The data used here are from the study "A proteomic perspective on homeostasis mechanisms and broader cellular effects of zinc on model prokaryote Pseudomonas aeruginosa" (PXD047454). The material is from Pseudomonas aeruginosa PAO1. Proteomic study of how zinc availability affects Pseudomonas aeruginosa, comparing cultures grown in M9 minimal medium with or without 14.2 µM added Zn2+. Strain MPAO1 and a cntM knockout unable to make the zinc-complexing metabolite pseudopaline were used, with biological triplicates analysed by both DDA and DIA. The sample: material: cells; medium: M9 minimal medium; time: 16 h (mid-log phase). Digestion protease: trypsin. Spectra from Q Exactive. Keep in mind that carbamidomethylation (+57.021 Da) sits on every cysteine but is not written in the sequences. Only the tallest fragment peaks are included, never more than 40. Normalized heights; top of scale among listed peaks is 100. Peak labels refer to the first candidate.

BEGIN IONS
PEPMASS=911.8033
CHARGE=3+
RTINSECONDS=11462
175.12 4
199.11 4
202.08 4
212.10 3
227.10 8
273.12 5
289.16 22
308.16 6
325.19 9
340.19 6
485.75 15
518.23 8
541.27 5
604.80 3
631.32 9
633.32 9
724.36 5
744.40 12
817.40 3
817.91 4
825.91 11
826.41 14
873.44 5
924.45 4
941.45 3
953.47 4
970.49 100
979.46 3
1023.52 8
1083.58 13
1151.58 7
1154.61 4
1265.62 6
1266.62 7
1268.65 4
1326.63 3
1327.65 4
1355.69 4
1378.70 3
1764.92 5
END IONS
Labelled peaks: 175.12 y1 +R; 289.16 y3 +GG; 518.23 y5 +ND; 631.32 y6 +I; 744.40 y7 +L; 873.44 y8 +E; 970.49 y9 +P; 485.75 y9^2+; 1083.58 y10 +L; 1154.61 y11 +A; 1268.65 y12 +N; 1355.69 y13 +S; 212.10 b2 +NP; 325.19 b3 +I; 924.45 b8; 1023.52 b9 +V; 1151.58 b11 +GA; 604.80 b12^2+ +G; 1265.62 b13 +G; 633.32 b13^2+; 1378.70 b14 +L; 825.91 b17^2+ +SNA; 953.47 y9-17; 308.16 b3-17; 541.27 b5-18; 724.36 b15-18^2+; 817.40 b17-17^2+; 199.11 int PE-28; 202.08 int SN; 227.10 int PE; 273.12 int SNA; 340.19 int LPE; 817.91 b17-17^2+ iso1; 826.41 b17^2+ iso1; 1266.62 b13 iso1
Hits:
1. NPISFIHDVGAGGLSNALPELINDGGR (99%)
Modifications: none | Molecular formula: C119H189N35O39 | Protein match: Phosphoribosylformylglycinamidine synthase (purL, Q9HXN2) | Location: 493-519 | Neutral mass: 2732.388 Da